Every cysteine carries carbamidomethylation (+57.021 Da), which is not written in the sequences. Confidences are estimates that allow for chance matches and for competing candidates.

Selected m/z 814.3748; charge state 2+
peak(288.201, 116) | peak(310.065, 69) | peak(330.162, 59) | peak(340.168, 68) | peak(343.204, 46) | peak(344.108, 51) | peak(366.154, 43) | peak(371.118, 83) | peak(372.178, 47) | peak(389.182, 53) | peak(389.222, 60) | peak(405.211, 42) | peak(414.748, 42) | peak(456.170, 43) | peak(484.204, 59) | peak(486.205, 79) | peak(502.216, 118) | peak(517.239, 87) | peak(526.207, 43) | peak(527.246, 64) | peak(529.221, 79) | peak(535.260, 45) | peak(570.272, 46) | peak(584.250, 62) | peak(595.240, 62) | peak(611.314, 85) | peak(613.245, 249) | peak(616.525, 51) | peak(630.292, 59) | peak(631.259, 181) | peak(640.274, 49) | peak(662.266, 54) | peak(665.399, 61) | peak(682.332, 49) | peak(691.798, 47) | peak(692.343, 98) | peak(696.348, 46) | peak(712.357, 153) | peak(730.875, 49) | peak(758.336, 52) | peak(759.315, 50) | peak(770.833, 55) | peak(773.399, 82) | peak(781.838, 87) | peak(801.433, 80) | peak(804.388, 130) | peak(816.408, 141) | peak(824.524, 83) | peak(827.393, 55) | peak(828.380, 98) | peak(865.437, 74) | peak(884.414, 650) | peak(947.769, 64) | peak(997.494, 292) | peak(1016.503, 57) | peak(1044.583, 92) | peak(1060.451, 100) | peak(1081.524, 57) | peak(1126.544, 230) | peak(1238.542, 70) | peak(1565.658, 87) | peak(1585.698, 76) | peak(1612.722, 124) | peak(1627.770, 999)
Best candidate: EDGSLEIGDTTTFSR
Probability: 99%
Monoisotopic mass: 1626.7373 Da | Precursor mass error: -1.4 ppm | Cleavages seen: 7 of 14
Fragment annotation: 371.118: b4-H2O | 484.204: b5-H2O | 502.216: b5 | 611.314: y5 | 613.245: b6-H2O | 631.259: b6 | 692.343: y13++ | 712.357: y6 | 827.393: y7 | 884.414: y8 | 997.494: y9 | 1126.544: y10

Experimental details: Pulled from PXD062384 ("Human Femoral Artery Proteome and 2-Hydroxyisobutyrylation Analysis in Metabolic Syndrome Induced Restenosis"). The specimen is from Homo sapiens. Protease for the digest: trypsin. Note that the instrument was timsTOF Pro. Fragment m/z values are singly charged equivalents where a charge could be assigned, and as recorded otherwise.